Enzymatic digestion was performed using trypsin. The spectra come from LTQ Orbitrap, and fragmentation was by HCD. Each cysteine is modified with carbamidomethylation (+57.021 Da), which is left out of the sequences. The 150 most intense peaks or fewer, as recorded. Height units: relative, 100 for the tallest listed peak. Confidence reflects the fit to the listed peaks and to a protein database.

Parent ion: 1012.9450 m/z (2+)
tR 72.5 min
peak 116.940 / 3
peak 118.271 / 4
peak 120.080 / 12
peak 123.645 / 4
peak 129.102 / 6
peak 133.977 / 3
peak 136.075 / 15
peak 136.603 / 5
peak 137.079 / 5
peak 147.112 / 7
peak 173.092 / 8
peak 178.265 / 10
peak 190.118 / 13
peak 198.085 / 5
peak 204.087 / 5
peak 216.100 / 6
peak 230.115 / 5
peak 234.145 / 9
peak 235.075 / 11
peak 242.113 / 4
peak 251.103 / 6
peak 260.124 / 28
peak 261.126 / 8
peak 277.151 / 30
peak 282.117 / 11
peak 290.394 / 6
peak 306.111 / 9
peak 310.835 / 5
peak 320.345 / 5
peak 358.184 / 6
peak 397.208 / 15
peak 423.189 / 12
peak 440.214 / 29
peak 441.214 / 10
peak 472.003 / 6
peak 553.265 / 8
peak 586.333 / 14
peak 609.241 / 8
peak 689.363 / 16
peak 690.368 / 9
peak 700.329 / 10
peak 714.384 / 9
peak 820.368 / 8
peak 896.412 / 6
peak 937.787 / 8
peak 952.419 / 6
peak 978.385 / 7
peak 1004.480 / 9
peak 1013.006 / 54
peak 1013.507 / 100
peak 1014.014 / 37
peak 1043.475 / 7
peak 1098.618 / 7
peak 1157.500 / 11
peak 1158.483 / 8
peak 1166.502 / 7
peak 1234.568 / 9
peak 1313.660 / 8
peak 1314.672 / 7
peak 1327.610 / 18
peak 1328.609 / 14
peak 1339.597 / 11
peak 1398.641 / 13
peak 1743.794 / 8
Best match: SM(+15.99)ATGYAGLDNDLFYNEK (90%)
Modified residues: oxidation on M2 | Molecular formula: C88H129N21O32S | Precursor error: -3.9 ppm | Intensity explained: 21% | Bond coverage: 8 of 17 | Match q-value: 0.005 | Precursor neutral mass: 2023.875 Da
Peaks accounted for: 147.11: y1 | 553.27: y4 | 700.33: y5 | 1157.50: y9 | 1327.61: y11 | 1398.64: y12 | 235.08: b2 | 306.11: b3 | 129.10: y1-H2O | 242.11: b3-CH4SO | 609.24: b6-H2O | 230.12: int. ATG | 120.08: F immonium | 136.08: Y immonium | 137.08: Y immonium+i | 1328.61: y11+i